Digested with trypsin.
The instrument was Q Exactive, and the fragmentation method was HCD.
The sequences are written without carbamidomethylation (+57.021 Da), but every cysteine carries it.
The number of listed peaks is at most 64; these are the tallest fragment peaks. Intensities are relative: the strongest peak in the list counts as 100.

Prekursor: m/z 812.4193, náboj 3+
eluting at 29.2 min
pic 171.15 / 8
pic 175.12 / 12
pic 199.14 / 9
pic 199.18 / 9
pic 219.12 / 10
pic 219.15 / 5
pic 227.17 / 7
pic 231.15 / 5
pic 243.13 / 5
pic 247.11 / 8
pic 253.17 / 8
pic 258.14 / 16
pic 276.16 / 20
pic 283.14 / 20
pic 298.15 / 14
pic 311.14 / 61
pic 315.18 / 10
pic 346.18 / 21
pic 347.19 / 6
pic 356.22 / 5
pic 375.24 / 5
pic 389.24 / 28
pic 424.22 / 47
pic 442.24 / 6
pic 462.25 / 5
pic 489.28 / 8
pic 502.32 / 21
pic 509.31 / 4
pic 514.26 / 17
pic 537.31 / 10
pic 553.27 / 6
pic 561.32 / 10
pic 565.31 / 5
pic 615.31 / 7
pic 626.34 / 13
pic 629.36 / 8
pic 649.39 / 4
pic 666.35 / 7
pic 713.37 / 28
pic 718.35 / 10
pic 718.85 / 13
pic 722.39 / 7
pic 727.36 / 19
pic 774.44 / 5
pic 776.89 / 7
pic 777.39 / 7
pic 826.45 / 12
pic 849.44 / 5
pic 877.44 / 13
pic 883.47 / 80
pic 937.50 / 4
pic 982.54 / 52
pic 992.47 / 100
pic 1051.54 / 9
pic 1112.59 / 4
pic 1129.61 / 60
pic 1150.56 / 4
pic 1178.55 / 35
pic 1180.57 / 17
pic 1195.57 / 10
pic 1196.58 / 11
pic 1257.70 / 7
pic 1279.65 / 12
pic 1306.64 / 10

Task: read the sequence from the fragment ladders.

The precursor, m/z 812.4193 with charge state 3+, has neutral mass 2434.236 Da.

Reading from the C-terminal end, the y series starts at water plus a proton (19.018):
y1 175.12: +156.10 = R
y3 375.24: +200.12 = a gap that fits L/I + S, or T + V (order open)
y4 489.28: +114.04 = N
y5 626.34: +137.06 = H
y6 713.37: +87.03 = S
y7 826.45: +113.08 = L/I
y8 883.47: +57.02 = G
y9 982.54: +99.07 = V
y10 1129.61: +147.07 = F
y11 1257.70: +128.09 = K
Delta mass, final y ion to intact peptide (MH+): 1177.54 = an unread stretch

b fragments, read from the N-terminus, starting with one proton (1.007):
b? 514.26: +513.25 = an unread stretch
b? 615.31: +101.05 = T
b? 877.44: +262.13 = a gap that fits V + Y (order open)
b? 992.47: +115.03 = D
b? 1178.55: +186.08 = W
b? 1306.64: +128.09 = K

Partial sequence: <gap 513.25>T<gap 262.13>DWKFVGLSHN<gap 200.12>R. Leu and Ile weigh the same, so both are written L.

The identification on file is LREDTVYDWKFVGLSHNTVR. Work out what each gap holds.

513.25 Da is LRED, whose residues add up to 513.255.
262.13 Da is VY, whose residues add up to 262.132.
200.12 Da is TV, whose residues add up to 200.116.
Whole peptide: calculated 2434.239 Da, measured 2434.236.

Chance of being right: 99%
Peak labels: 175.12 -> y1; 253.17 -> b2-NH3; 258.14 -> internal GLS; 315.18 -> internal WK; 375.24 -> y3; 442.24 -> y8(2+); 462.25 -> internal WKF; 489.28 -> y4; 514.26 -> b4; 565.31 -> y10(2+); 615.31 -> b5; 626.34 -> y5; 629.36 -> y11(2+); 713.37 -> y6; 718.35 -> b11-H2O(2+); 718.85 -> b11-H2O(2+) iso1; 722.39 -> y12(2+); 727.36 -> b11(2+); 776.89 -> b12(2+); 777.39 -> b12(2+) iso1; 826.45 -> y7; 849.44 -> a7; 877.44 -> b7; 883.47 -> y8; 982.54 -> y9; 992.47 -> b8; 1112.59 -> y10-NH3; 1129.61 -> y10; 1150.56 -> a9; 1178.55 -> b9; 1257.70 -> y11; 1306.64 -> b10